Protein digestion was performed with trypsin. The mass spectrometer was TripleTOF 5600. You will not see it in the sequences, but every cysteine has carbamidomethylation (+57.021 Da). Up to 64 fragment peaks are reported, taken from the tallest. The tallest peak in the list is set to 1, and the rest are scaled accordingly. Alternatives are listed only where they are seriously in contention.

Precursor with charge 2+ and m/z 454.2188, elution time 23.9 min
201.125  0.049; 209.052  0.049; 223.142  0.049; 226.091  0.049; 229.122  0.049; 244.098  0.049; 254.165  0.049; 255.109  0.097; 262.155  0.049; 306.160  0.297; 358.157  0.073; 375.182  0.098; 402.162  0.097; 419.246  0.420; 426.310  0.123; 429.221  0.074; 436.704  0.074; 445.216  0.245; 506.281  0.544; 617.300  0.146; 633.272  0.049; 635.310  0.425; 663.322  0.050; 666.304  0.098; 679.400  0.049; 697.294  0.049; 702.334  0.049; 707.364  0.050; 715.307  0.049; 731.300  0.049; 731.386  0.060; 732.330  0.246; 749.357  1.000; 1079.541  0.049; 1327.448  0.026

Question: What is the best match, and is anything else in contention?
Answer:
1. GTNESLMR: almost certain

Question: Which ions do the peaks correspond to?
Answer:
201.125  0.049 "int(SL)"; 209.052  0.049 "n/a"; 223.142  0.049 "n/a"; 226.091  0.049 "n/a"; 229.122  0.049 "n/a"; 244.098  0.049 "n/a"; 254.165  0.049 "n/a"; 255.109  0.097 "b3-18"; 262.155  0.049 "n/a"; 306.160  0.297 "y2"; 358.157  0.073 "n/a"; 375.182  0.098 "y6(2+)"; 402.162  0.097 "b4"; 419.246  0.420 "y3"; 426.310  0.123 "n/a"; 429.221  0.074 "n/a"; 436.704  0.074 "n/a"; 445.216  0.245 "parent-18(2+)"; 506.281  0.544 "y4"; 617.300  0.146 "y5-18"; 633.272  0.049 "n/a"; 635.310  0.425 "y5"; 663.322  0.050 "n/a"; 666.304  0.098 "n/a"; 679.400  0.049 "n/a"; 697.294  0.049 "n/a"; 702.334  0.049 "n/a"; 707.364  0.050 "n/a"; 715.307  0.049 "b7-18"; 731.300  0.049 "n/a"; 731.386  0.060 "n/a"; 732.330  0.246 "y6-17"; 749.357  1.000 "y6"; 1079.541  0.049 "n/a"; 1327.448  0.026 "n/a"

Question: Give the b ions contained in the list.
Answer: b4.

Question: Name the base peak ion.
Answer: Peak at m/z 749.357, assigned y6: the last 6 residues (NESLMR), charge 1+.

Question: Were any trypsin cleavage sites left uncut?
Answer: Missed cleavages: none.